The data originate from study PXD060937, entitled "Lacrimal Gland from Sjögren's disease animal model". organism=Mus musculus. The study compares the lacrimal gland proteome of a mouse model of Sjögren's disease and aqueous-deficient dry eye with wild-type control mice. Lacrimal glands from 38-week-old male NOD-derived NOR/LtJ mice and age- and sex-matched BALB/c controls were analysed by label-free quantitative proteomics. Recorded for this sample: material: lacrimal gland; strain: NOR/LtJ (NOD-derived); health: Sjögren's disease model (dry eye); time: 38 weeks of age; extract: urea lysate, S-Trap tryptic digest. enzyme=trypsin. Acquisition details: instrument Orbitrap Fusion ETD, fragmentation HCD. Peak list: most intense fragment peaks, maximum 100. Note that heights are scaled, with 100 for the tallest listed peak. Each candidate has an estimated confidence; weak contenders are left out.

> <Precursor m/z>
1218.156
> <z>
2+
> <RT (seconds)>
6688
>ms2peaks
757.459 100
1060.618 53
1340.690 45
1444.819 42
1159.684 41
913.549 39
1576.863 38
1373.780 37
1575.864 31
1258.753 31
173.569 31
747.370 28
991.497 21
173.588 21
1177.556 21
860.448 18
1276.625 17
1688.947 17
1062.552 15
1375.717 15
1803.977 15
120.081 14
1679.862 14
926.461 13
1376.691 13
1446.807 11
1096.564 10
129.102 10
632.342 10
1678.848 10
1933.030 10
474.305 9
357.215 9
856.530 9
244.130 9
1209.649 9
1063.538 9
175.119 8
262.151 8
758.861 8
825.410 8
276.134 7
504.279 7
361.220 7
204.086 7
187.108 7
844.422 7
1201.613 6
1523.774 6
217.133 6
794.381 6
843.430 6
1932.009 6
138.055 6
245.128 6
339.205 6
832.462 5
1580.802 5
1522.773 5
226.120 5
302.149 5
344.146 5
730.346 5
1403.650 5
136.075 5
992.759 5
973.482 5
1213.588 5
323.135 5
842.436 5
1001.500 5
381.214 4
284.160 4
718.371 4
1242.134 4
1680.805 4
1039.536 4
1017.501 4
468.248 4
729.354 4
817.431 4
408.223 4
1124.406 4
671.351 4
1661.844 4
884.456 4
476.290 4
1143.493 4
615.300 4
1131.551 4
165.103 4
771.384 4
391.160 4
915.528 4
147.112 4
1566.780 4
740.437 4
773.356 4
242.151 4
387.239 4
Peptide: KDLFQDLMADVVFGVPSVIVSR
Chance of being right: 99%
Formula: C111H179N27O32S
Theoretical neutral mass: 2434.2930 Da
Share of listed intensity explained: 66%
Cleavages seen: 18 of 21
Protein match: Carboxylesterase 1D (Ces1d, Q8VCT4)
Order taken from the database: K1-D2, P16-V18
Fragment annotation: y7 at 757.46, y10 at 1060.62, y14 at 1444.82, y11 at 1159.68, y9 at 913.55, y15 isotope at 1576.86, y13 at 1373.78, y15 at 1575.86, y12 at 1258.75, b6 at 747.37, b8 at 991.50, b10 at 1177.56, b7 at 860.45, b11 at 1276.63, y16 at 1688.95, y17 at 1803.98, imm. F at 120.08, b15 isotope at 1679.86, b5 at 632.34, b15 at 1678.85, y4 at 474.31, b3 at 357.22, y8 at 856.53, b2 at 244.13, precursor-NH3++ at 1209.65, y1 at 175.12, y2 at 262.15, FQ internal at 276.13, b4 at 504.28, y3 at 361.22, SV internal at 187.11, b13 isotope at 1523.77, b7-NH3 at 843.43, y2-NH3 at 245.13, b3-H2O at 339.21, a7 at 832.46, b13 at 1522.77, b2-H2O at 226.12, b6-NH3 at 730.35, b8-H2O at 973.48, b7-H2O at 842.44, VPS internal at 284.16, b6-H2O at 729.35, b15-NH3 at 1661.84, a4 at 476.29, FQD internal at 391.16, y7-NH3 at 740.44